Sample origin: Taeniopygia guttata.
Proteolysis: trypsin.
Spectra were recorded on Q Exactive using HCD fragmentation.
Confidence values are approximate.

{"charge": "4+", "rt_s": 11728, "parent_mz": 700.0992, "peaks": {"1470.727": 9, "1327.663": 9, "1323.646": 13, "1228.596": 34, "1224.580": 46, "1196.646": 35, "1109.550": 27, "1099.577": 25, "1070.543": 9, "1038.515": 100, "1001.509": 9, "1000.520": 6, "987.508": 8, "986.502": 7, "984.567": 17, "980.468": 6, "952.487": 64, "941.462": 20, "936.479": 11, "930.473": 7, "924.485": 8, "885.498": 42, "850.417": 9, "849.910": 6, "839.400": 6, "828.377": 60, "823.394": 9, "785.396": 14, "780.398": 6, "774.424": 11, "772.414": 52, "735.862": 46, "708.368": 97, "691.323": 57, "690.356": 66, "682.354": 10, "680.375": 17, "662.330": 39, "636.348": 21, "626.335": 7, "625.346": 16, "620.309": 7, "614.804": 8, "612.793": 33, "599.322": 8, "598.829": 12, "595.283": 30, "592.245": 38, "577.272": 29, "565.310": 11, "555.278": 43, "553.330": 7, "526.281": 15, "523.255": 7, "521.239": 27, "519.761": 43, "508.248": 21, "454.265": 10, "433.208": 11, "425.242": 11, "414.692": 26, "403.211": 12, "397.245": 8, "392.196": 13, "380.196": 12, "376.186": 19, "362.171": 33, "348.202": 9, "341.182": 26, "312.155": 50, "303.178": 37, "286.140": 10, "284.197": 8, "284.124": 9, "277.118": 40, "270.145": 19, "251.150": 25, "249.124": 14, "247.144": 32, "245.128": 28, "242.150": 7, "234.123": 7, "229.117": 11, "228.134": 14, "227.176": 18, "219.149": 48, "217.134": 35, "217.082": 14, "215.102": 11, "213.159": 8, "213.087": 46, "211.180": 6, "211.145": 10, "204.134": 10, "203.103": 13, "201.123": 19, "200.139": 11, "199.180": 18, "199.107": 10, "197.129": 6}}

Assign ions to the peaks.
int SL	201.123
int LP	211.145
int VD	215.102
int PF-CO	217.134
int VF-CO	219.149
int EV	229.117
int PF	245.128
int VF	247.144
int FE-CO	249.124
b2	251.150
int FE	277.118
int DAP	284.124
int VDA	286.140
y2	303.178
int PLH	348.202
int FVD	362.171
int FEV	376.186
b3	380.196
int PFF	392.196
b8^2+	403.211
y6^2+	414.692
int FVDA	433.208
b5	508.248
y8^2+	519.761
int PFFE	521.239
int FFEV	523.255
y9^2+	555.278
b6-H2O	577.272
y4	592.245
b6	595.283
y10^2+	612.793
b11^2+	614.804
int PFFEV	620.309
y11^2+	662.330
a7	680.375
b7-H2O	690.356
y5	691.323
b7	708.368
y12^2+	735.862
y13^2+	785.396
y6	828.377
y14^2+	849.910
y14^2+ isotope	850.417
y7	941.462
b9	952.487
y8	1038.515
y9	1109.550
y10	1224.580
b11	1228.596
y11	1323.646
b12	1327.663
y12	1470.727

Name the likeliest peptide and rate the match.
IHEGASLPFFEVFVDAPLHVC[Carbamidomethyl]EQR [0.99]

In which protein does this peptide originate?
3'-phosphoadenosine 5'-phosphosulfate synthase 1 (PAPSS1, H0Z0I7), residues 274 to 297.

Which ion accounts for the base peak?
m/z 1038.515: y8, the last 8 residues (PLHVCEQR), charge 1+.

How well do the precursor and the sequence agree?
Theory gives m/z 700.0996; the error is then -0.6 ppm.